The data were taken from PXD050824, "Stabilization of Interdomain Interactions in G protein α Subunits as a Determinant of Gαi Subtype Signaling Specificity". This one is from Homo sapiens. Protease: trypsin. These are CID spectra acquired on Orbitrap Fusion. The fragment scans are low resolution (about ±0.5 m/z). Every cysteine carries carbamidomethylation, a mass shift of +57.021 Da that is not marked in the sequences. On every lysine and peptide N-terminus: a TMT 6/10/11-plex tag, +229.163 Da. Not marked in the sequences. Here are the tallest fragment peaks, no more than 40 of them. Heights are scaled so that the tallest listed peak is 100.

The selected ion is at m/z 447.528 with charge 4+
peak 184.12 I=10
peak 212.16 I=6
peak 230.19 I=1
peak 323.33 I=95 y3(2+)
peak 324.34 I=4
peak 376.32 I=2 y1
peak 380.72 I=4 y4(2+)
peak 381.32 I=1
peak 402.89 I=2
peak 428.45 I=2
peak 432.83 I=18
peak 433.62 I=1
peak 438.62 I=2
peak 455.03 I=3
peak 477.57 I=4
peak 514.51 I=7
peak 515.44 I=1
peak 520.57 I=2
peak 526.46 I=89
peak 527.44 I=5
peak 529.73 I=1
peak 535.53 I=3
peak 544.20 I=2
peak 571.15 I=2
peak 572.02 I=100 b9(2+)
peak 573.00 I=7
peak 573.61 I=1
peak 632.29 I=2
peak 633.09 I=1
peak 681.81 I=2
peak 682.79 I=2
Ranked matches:
* RVSLVGADDLRK - fairly confident
PTMs: only the fixed ones | Molecular formula: C72[13C]8H141N21[15N]2O22 | Calculated mass: 1786.0831 Da | Bond coverage: 3 of 11 | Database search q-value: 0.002 | Protein: Protein scribble homolog (SCRIB, Q14160) | Organism: Homo sapiens | Residues whose order the peaks leave open: R1-D8, L10-R11